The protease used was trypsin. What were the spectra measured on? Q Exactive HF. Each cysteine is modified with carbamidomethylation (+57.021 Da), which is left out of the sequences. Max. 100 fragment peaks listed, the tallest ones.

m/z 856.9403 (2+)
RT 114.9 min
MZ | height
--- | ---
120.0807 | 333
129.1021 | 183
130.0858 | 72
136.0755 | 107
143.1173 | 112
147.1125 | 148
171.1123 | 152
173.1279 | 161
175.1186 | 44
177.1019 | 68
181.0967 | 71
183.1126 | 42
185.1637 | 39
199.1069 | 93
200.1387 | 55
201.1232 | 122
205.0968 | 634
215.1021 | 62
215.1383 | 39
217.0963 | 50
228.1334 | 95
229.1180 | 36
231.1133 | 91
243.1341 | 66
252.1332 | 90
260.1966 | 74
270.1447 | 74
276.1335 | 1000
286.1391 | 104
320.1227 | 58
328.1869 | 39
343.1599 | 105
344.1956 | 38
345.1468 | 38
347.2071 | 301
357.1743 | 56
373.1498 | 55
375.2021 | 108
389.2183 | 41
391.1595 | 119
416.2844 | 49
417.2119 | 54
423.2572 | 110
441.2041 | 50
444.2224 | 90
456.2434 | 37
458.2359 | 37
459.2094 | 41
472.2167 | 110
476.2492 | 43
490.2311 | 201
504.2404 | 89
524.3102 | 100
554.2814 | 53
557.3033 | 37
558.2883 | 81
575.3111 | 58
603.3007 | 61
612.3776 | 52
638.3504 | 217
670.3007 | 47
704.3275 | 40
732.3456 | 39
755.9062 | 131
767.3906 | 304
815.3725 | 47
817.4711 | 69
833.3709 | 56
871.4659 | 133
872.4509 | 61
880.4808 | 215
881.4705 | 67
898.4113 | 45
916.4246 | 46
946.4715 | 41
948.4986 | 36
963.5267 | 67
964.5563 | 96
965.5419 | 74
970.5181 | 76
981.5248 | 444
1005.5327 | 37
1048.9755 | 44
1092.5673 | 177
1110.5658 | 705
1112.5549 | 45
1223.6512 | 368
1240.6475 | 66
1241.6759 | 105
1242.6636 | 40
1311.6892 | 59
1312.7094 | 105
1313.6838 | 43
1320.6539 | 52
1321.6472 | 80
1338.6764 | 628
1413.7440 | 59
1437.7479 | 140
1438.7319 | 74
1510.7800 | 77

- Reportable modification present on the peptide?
  No, none.

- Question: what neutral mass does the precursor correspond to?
  Evaluating 2 × (m/z − 1.00728) gives 1711.866 Da.

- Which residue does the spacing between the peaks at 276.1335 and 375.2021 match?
  Peak-to-peak difference 99.0686; matches valine (V), residue mass 99.0684.

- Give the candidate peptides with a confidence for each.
  FGAVDIETIENTYLK, 99%

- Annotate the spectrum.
  120.0807: immonium F | 129.1021: y1-H2O | 130.0858: y1-NH3 | 136.0755: immonium Y | 143.1173: AV-CO internal | 147.1125: y1 | 171.1123: AV internal | 177.1019: a2 | 201.1232: DI-CO internal | 205.0968: b2 | 215.1021: VD internal | 215.1383: TI internal | 228.1334: GAV internal | 229.1180: DI internal | 243.1341: IE internal | 260.1966: y2 | 276.1335: b3 | 286.1391: AVD internal | 328.1869: VDI internal | 343.1599: GAVD internal | 347.2071: a4 | 357.1743: IEN internal | 375.2021: b4 | 423.2572: y3 | 459.2094: DIET internal | 472.2167: b5-H2O | 490.2311: b5 | 524.3102: y4 | 638.3504: y5 | 767.3906: y6 | 880.4808: y7 | 981.5248: y8 | 1110.5658: y9 | 1223.6512: y10 | 1321.6472: y11-NH3 | 1338.6764: y11 | 1437.7479: y12

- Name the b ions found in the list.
  b2, b3, b4 and b5.

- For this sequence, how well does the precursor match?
  Calculated m/z: 856.9407; error: -0.5 ppm.

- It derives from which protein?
  Band 7 domain-containing protein (BATR1942_06930, A0ABM5LX77), residues 116 to 130.

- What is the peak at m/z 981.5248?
  What appears at m/z 981.5248 is y8, namely the last 8 residues (TIENTYLK), charge 1+.